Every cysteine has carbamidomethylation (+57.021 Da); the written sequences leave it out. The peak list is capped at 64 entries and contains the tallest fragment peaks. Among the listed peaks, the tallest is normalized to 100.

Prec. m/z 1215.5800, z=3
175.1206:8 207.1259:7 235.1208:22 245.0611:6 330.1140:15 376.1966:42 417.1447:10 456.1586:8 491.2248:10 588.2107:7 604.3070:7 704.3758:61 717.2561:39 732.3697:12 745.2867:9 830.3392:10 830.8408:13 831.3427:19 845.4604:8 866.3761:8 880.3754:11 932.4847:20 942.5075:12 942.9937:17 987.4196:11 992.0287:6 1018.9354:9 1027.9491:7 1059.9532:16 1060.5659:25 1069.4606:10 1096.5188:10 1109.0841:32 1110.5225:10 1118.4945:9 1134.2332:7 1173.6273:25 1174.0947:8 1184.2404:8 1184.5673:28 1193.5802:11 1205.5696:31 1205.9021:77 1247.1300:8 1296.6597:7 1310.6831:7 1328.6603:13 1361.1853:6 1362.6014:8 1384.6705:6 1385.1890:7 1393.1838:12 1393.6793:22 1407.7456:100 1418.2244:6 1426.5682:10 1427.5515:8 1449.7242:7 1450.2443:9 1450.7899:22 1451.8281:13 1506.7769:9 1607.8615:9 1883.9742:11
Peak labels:
- 175.1206: y1
- 207.1259: int. PH-CO
- 235.1208: int. PH
- 376.1966: y3
- 491.2248: y4
- 604.3070: y5
- 704.3758: y12²⁺
- 732.3697: y6
- 845.4604: y7
- 932.4847: y8
- 942.5075: y16²⁺
- 992.0287: y17²⁺
- 1060.5659: y18²⁺
- 1109.0841: y19²⁺
- 1173.6273: y10
- 1247.1300: y21²⁺
- 1296.6597: y22-CH4SO²⁺
- 1310.6831: y11
- 1328.6603: y22²⁺
- 1361.1853: y23-CH4SO²⁺
- 1384.6705: y23-NH3²⁺
- 1393.1838: y23²⁺
- 1393.6793: y23²⁺ M+1
- 1407.7456: y12
- 1449.7242: y24²⁺
- 1607.8615: y14
- 1883.9742: y16
Interpretation: MDLSGNEIEYM(ox)EPHVFETVPHLQSLQLDSNR, probability 95%
Modified residues: oxidation on M11
Precursor mass error: +7.1 ppm
Intensity explained: 49%
Backbone bonds with an ion: 19 of 30
Species: Homo sapiens
Neutral mass: 3643.718 Da

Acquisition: Organism: Homo sapiens. Protease used: trypsin. The method of fragmentation was HCD.